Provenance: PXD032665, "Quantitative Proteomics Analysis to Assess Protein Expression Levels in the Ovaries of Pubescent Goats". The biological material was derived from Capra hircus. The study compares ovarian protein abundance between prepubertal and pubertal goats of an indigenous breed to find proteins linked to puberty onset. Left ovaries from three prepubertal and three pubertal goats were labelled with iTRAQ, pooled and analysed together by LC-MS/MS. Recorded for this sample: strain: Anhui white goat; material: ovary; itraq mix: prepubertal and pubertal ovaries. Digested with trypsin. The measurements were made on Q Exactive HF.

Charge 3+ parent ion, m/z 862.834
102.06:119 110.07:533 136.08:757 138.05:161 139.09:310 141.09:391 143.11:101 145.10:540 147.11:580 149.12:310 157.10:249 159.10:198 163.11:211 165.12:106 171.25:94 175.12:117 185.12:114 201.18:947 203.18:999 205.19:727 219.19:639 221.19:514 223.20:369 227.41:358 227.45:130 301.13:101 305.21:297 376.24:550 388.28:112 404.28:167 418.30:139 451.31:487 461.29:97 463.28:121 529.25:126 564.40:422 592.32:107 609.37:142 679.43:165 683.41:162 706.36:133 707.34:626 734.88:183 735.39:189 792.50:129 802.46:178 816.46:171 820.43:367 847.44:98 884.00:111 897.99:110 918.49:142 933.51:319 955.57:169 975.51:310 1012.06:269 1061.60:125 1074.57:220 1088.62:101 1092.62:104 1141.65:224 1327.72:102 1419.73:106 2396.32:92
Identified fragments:
ion	m/z
immonium E	102.06
immonium H	110.07
immonium Y	136.08
whole tag	305.21
b1	376.24
y1	451.31
b2	463.28
y2	564.40
b3	592.32
y3	679.43
b7^2+	683.41
b4	707.34
y4	792.50
b9^2+	816.46
b5	820.43
b10^2+	897.99
b6	933.51
y5	955.57
b12^2+	1012.06
y6	1092.62
Match: (+304.21)-ASEDLLK(+304.21)EHYIDLK(+304.21)
ID confidence: 0.99
Runners-up: none close
Elemental formula: C96[13C]21H192N27[15N]3O34
Calculated monoisotopic mass: 2585.4833 Da
Matched intensity: 34%
Bond coverage: 13 of 13
Neutral mass: 2585.480 Da